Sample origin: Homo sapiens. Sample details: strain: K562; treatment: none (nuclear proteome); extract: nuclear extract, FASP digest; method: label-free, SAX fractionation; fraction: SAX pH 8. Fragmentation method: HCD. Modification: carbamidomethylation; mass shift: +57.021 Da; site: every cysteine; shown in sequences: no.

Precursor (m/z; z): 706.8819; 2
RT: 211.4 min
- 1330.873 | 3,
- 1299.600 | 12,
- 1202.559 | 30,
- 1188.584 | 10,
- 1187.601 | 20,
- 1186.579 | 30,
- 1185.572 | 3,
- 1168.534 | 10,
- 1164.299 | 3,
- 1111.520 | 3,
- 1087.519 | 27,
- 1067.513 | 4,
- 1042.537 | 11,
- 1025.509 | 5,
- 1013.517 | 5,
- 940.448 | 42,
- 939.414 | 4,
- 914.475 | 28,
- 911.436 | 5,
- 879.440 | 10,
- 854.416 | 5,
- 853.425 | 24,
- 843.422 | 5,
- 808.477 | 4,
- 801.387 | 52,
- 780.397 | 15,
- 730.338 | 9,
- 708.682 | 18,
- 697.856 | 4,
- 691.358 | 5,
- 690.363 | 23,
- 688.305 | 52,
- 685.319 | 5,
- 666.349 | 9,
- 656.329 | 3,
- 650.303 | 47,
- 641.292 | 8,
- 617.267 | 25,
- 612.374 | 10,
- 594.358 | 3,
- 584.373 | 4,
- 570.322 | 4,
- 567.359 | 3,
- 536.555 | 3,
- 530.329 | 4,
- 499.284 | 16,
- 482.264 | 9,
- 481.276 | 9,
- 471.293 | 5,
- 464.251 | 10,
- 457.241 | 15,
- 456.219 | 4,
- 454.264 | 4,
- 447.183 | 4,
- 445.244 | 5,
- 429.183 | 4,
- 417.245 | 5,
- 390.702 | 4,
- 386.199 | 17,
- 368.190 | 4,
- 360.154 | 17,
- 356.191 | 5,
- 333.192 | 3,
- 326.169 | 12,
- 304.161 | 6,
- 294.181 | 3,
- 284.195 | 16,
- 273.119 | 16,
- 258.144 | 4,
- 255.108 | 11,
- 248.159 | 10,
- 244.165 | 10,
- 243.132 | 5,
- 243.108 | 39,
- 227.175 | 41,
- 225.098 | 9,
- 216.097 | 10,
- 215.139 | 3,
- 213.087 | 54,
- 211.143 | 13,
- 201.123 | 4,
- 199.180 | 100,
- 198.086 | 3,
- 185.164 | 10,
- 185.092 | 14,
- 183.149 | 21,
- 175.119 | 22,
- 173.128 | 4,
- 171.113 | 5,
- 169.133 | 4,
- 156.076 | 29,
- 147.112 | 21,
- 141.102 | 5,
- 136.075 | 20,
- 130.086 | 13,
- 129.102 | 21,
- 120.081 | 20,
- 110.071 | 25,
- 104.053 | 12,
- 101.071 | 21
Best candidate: LLGSQLLACTLSH [99%]
Monoisotopic mass: 1411.7493 Da; Error: -0.1 ppm; Bonds covered: 11 of 12; Protein's organism: Homo sapiens
Interpreted peaks:
ion	m/z
immonium Q	101.071
immonium H	110.071
y1	156.076
a2	199.180
y2-H2O	225.098
b2	227.175
y2	243.108
int GSQ-H2O	255.108
int LGS	258.144
int GSQ	273.119
b3	284.195
y3	356.191
int LGSQ	386.199
y4	457.241
a5	471.293
b5-H2O	481.276
b5-NH3	482.264
b5	499.284
a6	584.373
b6-H2O	594.358
b6	612.374
y5	617.267
y6	688.305
y7	801.387
y8	914.475
y9-NH3	1025.509
y9	1042.537
y11	1186.579